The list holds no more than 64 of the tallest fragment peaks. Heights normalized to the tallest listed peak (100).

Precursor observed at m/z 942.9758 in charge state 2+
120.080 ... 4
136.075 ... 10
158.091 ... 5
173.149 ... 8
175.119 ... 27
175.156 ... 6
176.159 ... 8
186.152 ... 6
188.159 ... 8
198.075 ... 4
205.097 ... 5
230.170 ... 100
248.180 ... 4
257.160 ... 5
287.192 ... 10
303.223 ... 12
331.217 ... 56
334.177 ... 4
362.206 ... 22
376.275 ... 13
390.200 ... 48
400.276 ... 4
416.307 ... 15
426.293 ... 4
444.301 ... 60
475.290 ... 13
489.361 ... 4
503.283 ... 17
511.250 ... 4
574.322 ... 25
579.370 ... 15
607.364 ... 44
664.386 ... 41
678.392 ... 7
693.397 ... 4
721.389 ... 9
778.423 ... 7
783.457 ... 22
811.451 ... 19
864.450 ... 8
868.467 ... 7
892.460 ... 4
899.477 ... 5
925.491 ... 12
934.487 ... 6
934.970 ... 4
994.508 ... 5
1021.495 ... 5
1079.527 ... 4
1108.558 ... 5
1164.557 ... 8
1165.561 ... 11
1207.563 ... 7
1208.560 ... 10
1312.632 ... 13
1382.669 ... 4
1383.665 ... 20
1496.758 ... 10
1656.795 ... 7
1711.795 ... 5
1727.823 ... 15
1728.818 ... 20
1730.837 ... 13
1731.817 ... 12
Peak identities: 120.080 imm. F, 136.075 imm. Y, 158.091 y1-NH3, 175.119 y1, 230.170 cleaved tag, 257.160 y2-NH3, 334.177 int YVA, 362.206 a1, 390.200 b1, 475.290 a2, 503.283 b2, 574.322 b3, 678.392 y6, 693.397 a4, 721.389 b4, 864.450 y8, 892.460 b6, 1021.495 b7, 1164.557 y11, 1207.563 b9, 1208.560 b9 iso1, 1382.669 y13
Best hit: [TMT6plex]-C[Carbamidomethyl]IAFGNEGEYVAAVR 0.99
Theoretical neutral mass: 1883.9403 Da; Intensity explained: 39%; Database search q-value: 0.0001; Source protein: WD repeat-containing protein 75 (Wdr75, Q3U821); Residues: 159-173; Taxon: Mus musculus; Stretches of unproven order: G5-N6, G8-E9, Y10-V14

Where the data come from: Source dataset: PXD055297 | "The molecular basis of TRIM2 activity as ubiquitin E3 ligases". Species listed for the study: Homo sapiens and Mus musculus. Experimental condition: method: TMT isobaric labelling, high pH reversed-phase fractionation, nanoLC-MS/MS DDA; fraction: fraction 11. The protein sample was treated with trypsin for digestion. Fragmented using HCD.